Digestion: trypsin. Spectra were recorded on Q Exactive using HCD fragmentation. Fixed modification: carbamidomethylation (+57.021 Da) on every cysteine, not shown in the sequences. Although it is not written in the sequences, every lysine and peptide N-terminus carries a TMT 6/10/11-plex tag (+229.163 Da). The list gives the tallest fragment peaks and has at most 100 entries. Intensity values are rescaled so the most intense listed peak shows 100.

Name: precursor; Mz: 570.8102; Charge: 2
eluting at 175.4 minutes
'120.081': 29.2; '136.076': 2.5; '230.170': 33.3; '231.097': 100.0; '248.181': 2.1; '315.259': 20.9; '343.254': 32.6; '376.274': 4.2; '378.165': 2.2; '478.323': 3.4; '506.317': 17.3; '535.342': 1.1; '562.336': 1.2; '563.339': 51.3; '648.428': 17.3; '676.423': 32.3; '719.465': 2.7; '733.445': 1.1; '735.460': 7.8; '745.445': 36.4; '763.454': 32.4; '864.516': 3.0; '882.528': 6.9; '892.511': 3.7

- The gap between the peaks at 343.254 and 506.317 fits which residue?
  Gap 163.063: tyrosine (Y), residue mass 163.063.

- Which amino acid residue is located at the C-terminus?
  The residue is aspartate (D).

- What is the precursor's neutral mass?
  Mass (neutral) 1139.606 Da, computed as (m/z − 1.00728) × 2.

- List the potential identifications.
  * IYGISFPD | confident, 99%

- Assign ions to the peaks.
  231.097 -> y2, 378.165 -> y3, 343.254 -> b1, 506.317 -> b2, 563.339 -> b3, 676.423 -> b4, 763.454 -> b5, 745.445 -> b5-18, 892.511 -> b6-18, 315.259 -> a1, 478.323 -> a2, 535.342 -> a3, 648.428 -> a4, 735.460 -> a5, 120.081 -> F immonium, 136.076 -> Y immonium, 230.170 -> tag ion

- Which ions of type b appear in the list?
  b1, b2, b3, b4 and b5.

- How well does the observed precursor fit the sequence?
  Computed m/z 570.8106, giving -0.6 ppm error.